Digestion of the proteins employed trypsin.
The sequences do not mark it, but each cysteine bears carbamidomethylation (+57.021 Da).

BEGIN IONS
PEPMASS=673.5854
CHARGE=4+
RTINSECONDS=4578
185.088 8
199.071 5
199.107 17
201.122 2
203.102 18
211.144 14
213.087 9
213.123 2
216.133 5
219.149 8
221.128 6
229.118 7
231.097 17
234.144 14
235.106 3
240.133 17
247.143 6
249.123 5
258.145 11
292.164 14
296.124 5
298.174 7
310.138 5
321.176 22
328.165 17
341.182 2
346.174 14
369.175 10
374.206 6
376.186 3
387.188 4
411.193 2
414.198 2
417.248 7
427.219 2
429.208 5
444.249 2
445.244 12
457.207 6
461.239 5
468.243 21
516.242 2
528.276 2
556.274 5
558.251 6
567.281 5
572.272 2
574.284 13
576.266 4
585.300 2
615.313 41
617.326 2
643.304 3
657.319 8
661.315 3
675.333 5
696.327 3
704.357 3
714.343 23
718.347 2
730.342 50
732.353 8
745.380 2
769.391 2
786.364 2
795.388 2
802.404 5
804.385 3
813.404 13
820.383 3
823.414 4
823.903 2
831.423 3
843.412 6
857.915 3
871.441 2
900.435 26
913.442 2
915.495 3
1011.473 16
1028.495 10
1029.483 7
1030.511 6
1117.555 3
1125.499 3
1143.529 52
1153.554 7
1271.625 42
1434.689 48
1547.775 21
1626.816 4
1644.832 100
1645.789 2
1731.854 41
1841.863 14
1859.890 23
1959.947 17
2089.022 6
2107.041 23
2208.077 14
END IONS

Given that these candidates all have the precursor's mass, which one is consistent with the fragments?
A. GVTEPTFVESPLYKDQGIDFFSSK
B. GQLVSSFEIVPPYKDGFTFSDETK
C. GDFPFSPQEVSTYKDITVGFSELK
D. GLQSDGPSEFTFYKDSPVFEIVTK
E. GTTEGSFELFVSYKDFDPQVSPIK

Option A, GVTEPTFVESPLYKDQGIDFFSSK.

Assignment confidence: 99%
Identified fragments: 234.144 [y2 +SK], 321.176 [y3 +S], 468.243 [y4 +F], 615.313 [y5 +F], 730.342 [y6 +D], 843.412 [y7 +I], 900.435 [y8 +G], 1028.495 [y9 +Q], 1143.529 [y10 +D], 572.272 [y10++], 1271.625 [y11 +K], 1434.689 [y12 +Y], 1547.775 [y13 +L], 1644.832 [y14 +P], 1731.854 [y15 +S], 1959.947 [y17 +VE], 2107.041 [y18 +F], 2208.077 [y19 +T], 258.145 [b3 +GVT], 387.188 [b4 +E], 732.353 [b7 +PTF], 831.423 [b8 +V], 216.133 [y2-H2O], 1011.473 [y9-NH3], 1626.816 [y14-H2O], 857.915 [y15-NH3++], 2089.022 [y18-H2O], 240.133 [b3-H2O], 369.175 [b4-H2O], 567.281 [b6-H2O], 714.343 [b7-H2O], 813.404 [b8-H2O], 1029.483 [b10-H2O], 1645.789 [b15-H2O], 823.414 [b15-H2O++], 823.903 [b15-NH3++], 1030.511 [b19-NH3++], 704.357 [a7], 199.107 [internal PT], 201.122 [internal VT], 203.102 [internal TE-CO], 211.144 [internal PL], 213.087 [internal TE-H2O], 219.149 [internal FV-CO], 221.128 [internal TF-CO], 229.118 [internal VE], 231.097 [internal TE], 235.106 [internal FS], 247.143 [internal FV], 249.123 [internal TF], 292.164 [internal YK], 298.174 [internal SPL], 328.165 [internal PTF-H2O], 346.174 [internal PTF], 374.206 [internal PLY], 376.186 [internal FVE], 414.198 [internal DQGI], 427.219 [internal VTEP], 429.208 [internal KDQG], 445.244 [internal PTFV], 461.239 [internal SPLY], 574.284 [internal PTFVE], 617.326 [internal PLYKD], 661.315 [internal PTFVES]